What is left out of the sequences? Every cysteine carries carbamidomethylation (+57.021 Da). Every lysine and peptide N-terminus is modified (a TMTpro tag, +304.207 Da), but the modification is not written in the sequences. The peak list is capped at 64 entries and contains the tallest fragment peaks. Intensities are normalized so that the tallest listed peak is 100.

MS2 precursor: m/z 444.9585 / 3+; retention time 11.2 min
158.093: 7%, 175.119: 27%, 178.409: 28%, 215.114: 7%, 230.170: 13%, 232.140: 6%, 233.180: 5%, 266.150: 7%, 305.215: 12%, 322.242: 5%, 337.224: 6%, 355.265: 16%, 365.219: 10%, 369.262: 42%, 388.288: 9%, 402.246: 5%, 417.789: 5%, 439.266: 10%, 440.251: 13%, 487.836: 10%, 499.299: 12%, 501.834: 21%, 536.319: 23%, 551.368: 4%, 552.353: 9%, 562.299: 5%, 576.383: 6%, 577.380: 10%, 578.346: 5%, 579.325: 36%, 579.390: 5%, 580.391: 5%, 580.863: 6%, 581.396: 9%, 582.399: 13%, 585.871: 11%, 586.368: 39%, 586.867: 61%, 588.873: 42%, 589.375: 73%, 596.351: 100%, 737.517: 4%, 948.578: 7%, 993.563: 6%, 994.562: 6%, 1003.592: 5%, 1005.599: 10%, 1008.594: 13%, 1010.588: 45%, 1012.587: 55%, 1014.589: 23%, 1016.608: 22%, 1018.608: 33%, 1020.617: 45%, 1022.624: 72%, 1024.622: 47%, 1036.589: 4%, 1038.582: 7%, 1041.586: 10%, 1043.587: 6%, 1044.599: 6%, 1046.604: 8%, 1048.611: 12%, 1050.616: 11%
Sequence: KPPAVGR
Probability: 99%
Competing matches: none
PTMs: only the fixed ones | Calculated mass: 1331.8534 Da | Precursor mass error: +0.2 ppm | Explained intensity: 26% | Cleavages seen: 6 of 6 | Source protein: Dehydrodolichyl diphosphate synthase complex subunit NUS1 (NUS1, Q96E22) | Protein positions: 58-64 | Organism: Homo sapiens | Order not shown by the fragments: none
Peak assignments: 158.093 [y1-NH3+], 175.119 [y1+], 215.114 [y2-NH3+], 232.140 [y2+], 266.150 [internal PPA], 305.215 [whole tag], 365.219 [internal PPAV], 369.262 [b1++], 402.246 [y4+], 417.789 [b2++], 499.299 [y5+], 501.834 [b4++], 551.368 [b5++], 579.325 [y6-NH3+], 596.351 [y6+], 737.517 [b1+]

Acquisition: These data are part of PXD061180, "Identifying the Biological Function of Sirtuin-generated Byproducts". Sample source (organism): Homo sapiens. Sample conditions: strain: HCT116; material: cell lysate; extract: soluble fraction after 48-58 °C heat gradient; multiplexed treatments: water control, O-acetyl-ADP-ribose, ADP-ribose, nicotinamide, NAD, AMP (1 mM each). The enzyme used for digestion was trypsin. Which instrument and fragmentation? Orbitrap Fusion Lumos and HCD.